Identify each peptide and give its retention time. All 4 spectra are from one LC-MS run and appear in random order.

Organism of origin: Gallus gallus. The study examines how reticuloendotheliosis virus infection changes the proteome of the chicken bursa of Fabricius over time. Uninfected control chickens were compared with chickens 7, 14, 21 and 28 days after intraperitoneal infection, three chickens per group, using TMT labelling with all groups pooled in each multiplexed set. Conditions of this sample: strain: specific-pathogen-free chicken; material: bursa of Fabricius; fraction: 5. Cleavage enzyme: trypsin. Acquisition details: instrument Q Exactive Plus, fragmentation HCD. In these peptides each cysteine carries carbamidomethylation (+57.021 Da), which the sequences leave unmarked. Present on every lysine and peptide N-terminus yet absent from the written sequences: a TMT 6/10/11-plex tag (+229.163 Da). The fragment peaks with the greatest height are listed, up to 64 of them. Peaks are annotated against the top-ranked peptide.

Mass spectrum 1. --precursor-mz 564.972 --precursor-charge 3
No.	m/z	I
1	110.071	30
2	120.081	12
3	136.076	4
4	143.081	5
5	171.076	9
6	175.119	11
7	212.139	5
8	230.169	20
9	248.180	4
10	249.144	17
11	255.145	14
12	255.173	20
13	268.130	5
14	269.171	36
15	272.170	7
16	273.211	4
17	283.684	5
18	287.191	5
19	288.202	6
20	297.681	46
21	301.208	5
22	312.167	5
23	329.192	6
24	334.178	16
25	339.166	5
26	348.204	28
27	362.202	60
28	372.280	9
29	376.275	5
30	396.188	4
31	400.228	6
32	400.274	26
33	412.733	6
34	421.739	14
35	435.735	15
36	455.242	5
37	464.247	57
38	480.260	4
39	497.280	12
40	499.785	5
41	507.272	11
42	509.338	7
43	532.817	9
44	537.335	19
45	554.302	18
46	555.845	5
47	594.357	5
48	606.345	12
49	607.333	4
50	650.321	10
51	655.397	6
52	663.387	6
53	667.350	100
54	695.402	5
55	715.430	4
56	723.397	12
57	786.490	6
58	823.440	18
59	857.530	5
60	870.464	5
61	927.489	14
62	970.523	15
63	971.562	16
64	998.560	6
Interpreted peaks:
mz,ion
110.071,imm(H)
120.081,imm(F)
143.081,internal P(+15.99)G-CO
171.076,internal P(+15.99)G
175.119,y1
230.169,whole tag
249.144,y5++
255.145,y2-NH3
268.130,internal P(+15.99)GP
269.171,b3++
272.170,y2
287.191,b1
297.681,b4++
312.167,y3-NH3
329.192,y3
334.178,y7++
339.166,internal P(+15.99)GPA
362.202,b5++
372.280,a2
396.188,internal P(+15.99)GPAG
400.228,y4
400.274,b2
435.735,b6++
455.242,b7-H2O++
464.247,b7++
480.260,y5-NH3
497.280,y5
509.338,a3
537.335,b3
554.302,y6
594.357,b4
650.321,y7-NH3
667.350,y7
695.402,a5
723.397,b5
823.440,y9
870.464,b6
927.489,b7
Proposed sequence: GLHGEFGVP(+15.99)GPAGPR
Chance of being right: 90%
Alternatives: none found
Recorded at 16.8 min

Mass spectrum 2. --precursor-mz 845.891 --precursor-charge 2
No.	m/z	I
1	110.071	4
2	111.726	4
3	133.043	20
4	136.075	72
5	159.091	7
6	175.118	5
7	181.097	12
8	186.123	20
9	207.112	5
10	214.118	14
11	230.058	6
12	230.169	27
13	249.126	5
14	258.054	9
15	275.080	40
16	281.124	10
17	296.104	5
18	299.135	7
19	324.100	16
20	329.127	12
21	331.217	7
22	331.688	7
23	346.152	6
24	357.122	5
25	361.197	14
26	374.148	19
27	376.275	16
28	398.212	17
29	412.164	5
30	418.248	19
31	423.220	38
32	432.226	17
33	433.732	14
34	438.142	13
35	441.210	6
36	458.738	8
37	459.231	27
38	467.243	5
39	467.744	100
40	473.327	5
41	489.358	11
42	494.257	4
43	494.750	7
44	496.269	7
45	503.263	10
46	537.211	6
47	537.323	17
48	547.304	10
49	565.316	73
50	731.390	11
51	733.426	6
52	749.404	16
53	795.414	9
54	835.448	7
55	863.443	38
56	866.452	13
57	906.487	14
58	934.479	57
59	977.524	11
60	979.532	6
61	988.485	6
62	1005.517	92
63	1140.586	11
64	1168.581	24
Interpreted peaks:
mz,ion
133.043,imm(C(cam))
136.075,imm(Y)
186.123,internal NV-CO
214.118,internal NV
230.169,whole tag
249.126,y2
275.080,internal CN
281.124,internal PSN-H2O
296.104,internal YC-CO
299.135,internal PSN
324.100,internal YC
331.217,b1
374.148,internal CNV
418.248,b2
438.142,internal YCN
441.210,internal PSNAA
537.211,internal YCNV
537.323,a3
547.304,b3-H2O
565.316,b3
731.390,b5-H2O
749.404,b5
835.448,a6
863.443,b6
906.487,a7
934.479,b7
977.524,a8
988.485,b8-NH3
1005.517,b8
1140.586,a9
1168.581,b9
Proposed sequence: TSFPSNAAYCNVM
Chance of being right: 99%
Alternatives: none found
Recorded at 26.0 min

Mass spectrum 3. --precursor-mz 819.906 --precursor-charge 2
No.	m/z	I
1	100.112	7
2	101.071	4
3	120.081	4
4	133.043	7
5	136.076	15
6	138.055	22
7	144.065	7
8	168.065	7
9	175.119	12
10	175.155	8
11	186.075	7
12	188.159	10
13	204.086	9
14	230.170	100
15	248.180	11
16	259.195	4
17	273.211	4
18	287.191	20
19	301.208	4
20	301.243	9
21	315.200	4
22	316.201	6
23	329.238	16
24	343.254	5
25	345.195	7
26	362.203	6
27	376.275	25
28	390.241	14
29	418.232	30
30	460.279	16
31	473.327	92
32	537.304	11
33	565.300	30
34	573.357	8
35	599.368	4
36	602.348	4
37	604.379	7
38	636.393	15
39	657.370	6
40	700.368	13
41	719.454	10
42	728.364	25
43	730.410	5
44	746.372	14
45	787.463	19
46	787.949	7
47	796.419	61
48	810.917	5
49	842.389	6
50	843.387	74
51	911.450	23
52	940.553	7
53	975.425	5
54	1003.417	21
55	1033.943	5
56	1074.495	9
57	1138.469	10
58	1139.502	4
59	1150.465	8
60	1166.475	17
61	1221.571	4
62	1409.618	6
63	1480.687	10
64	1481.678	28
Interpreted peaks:
mz,ion
120.081,imm(F)
133.043,imm(C(cam))
136.076,imm(Y)
230.170,whole tag
259.195,a1
287.191,b1
376.275,y1
390.241,a2
418.232,b2
473.327,y2
537.304,a3
565.300,b3
636.393,y3
700.368,a4
728.364,b4
796.419,y4
843.387,b5
911.450,y5
975.425,a6
1003.417,b6
1166.475,b7
1221.571,y7
Proposed sequence: GMFYN(+0.98)CYPK
Chance of being right: 99%
Alternatives: none found
Recorded at 23.5 min

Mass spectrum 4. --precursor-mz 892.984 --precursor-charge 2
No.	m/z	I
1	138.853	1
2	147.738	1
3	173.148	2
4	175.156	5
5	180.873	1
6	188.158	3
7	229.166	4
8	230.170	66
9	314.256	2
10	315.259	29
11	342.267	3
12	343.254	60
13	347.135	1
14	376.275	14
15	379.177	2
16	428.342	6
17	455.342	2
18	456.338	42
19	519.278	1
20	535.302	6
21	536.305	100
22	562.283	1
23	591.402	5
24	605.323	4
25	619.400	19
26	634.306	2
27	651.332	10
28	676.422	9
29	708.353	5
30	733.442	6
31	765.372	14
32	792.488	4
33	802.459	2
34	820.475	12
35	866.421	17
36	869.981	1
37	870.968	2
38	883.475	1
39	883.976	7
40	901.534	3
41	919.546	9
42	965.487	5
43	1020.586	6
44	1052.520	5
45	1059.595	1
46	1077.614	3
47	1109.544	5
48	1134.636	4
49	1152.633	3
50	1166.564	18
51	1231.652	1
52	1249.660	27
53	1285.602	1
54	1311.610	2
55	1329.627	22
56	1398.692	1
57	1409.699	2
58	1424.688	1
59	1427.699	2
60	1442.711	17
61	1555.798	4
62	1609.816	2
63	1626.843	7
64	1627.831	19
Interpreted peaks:
mz,ion
230.170,whole tag
315.259,a1
343.254,b1
376.275,y1
428.342,a2
456.338,b2
519.278,y2-NH3
536.305,y2
591.402,a3
619.400,b3
634.306,y3-NH3
651.332,y3
676.422,b4
708.353,y4
733.442,b5
765.372,y5
802.459,b6-H2O
820.475,b6
866.421,y6
883.976,p-H2O++
901.534,b7-H2O
919.546,b7
965.487,y7
1020.586,b8
1052.520,y8
1059.595,b9-H2O
1077.614,b9
1109.544,y9
1134.636,b10
1166.564,y10
1231.652,b11-H2O
1249.660,b11
1311.610,y11-H2O
1329.627,y11
1409.699,b12
1424.688,y12-H2O
1442.711,y12
Proposed sequence: IIYGGSVTGGN(+0.98)CK
Chance of being right: 99%
Alternatives: none found
Recorded at 22.3 min